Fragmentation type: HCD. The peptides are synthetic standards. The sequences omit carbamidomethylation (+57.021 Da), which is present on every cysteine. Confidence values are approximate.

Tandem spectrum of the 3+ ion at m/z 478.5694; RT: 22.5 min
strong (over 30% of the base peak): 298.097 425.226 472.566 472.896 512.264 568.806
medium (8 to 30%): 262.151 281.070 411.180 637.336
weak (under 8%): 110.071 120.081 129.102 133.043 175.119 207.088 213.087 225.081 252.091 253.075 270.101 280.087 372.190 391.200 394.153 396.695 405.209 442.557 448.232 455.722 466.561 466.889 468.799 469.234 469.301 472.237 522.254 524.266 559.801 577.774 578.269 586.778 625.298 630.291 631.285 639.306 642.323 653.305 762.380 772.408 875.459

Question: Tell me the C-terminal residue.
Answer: Residue: arginine (R).

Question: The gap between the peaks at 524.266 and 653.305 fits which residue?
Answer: The step is 129.039; glutamate (E) has residue mass 129.043 and matches it.

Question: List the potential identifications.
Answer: CHIIERFSESR
How sure: 99%

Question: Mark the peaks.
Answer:
mz,ion
175.119,y1
262.151,y2
625.298,y5
455.722,y7^2+
512.264,y8^2+
568.806,y9^2+
637.336,y10^2+
425.226,y10^3+
298.097,b2
411.180,b3
524.266,b4
653.305,b5
405.209,b6^2+
522.254,b8^2+
586.778,b9^2+
630.291,b10^2+
559.801,y9-H2O^2+
280.087,b2-H2O
396.695,b6-NH3^2+
577.774,b9-H2O^2+
578.269,b9-NH3^2+
133.043,a1
270.101,a2
472.566,prec-H2O^3+
472.896,prec-NH3^3+
110.071,imm. H
120.081,imm. F